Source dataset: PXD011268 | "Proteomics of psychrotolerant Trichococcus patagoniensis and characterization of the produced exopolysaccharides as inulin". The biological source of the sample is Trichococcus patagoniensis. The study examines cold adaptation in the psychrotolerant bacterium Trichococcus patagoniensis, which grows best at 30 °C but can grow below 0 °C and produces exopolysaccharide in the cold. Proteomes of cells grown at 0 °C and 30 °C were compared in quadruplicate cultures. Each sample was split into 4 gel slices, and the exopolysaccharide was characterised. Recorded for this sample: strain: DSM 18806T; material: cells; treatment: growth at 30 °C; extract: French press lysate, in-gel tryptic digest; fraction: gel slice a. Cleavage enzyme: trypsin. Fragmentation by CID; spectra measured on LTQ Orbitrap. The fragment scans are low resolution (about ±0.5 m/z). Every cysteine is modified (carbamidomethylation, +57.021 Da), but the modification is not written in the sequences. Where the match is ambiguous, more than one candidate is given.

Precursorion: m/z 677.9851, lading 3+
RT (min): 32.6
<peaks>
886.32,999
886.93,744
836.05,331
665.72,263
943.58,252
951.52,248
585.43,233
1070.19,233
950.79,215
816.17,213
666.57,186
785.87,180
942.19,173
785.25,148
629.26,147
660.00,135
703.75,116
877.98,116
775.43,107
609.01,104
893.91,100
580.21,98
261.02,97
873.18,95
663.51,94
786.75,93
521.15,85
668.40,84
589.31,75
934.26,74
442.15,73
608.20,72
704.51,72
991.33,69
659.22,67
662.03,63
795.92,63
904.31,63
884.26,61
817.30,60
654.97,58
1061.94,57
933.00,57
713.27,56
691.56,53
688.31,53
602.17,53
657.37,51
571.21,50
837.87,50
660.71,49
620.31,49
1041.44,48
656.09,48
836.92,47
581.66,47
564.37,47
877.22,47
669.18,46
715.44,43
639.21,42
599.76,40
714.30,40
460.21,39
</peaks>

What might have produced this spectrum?
METTYEDFLADKDVQAR (secure)

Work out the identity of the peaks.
{"y15^2+": 886.32, "y14^2+": 836.05, "y16^2+": 950.79, "y13^2+": 785.87, "y16-H2O^2+": 942.19, "y12^2+": 703.75, "b15^2+": 893.91, "b2": 261.02, "b5-H2O": 608.20}

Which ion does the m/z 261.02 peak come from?
For m/z 261.02, the assignment is b2: the first 2 residues (ME), charge 1+.

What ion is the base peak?
m/z: 886.32 | Ion: y15^2+ | Description: the last 15 residues (TTYEDFLADKDVQAR), charge 2+

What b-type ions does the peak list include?
b2 and b15.